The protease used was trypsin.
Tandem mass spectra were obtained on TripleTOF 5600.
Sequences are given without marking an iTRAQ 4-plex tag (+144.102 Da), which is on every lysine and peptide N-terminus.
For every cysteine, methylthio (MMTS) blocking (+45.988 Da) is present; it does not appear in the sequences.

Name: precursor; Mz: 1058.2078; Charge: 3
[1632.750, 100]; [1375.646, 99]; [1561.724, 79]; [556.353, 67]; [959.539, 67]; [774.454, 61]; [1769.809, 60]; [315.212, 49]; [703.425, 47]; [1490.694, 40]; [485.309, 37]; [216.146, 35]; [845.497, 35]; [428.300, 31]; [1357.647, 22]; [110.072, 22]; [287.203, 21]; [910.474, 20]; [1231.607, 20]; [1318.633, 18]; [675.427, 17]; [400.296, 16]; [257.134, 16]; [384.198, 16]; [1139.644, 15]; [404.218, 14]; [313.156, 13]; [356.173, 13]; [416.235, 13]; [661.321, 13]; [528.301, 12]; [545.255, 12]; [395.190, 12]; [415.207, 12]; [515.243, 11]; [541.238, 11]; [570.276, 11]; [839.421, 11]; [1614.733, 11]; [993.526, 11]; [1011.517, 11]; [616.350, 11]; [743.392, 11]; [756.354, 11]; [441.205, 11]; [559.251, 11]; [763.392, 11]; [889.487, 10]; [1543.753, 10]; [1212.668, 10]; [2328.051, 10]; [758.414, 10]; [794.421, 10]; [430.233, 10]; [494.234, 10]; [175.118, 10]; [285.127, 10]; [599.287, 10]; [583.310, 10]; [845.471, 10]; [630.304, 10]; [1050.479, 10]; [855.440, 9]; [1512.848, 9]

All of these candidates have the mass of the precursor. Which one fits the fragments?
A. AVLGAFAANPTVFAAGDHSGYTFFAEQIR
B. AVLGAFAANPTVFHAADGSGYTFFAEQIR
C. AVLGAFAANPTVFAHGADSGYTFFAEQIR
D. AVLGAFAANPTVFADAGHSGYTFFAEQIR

AVLGAFAANPTVFHAADGSGYTFFAEQIR, choice B.

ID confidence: 0.99
Annotated peaks: 110.072 [imm(H)]; 175.118 [y1]; 216.146 [b1]; 315.212 [b2]; 356.173 [int. FHA]; 428.300 [b3]; 556.353 [b5]; 559.251 [int. YTFF]; 616.350 [y5]; 675.427 [a6]; 703.425 [b6]; 774.454 [b7]; 845.497 [b8]; 910.474 [y7]; 959.539 [b9]; 993.526 [y8-H2O]; 1011.517 [y8]; 1050.479 [y19-NH3²⁺]; 1139.644 [b11-H2O]; 1231.607 [y10]; 1318.633 [y11]; 1357.647 [y12-H2O]; 1375.646 [y12]; 1490.694 [y13]; 1561.724 [y14]; 1614.733 [y15-H2O]; 1632.750 [y15]; 1769.809 [y16]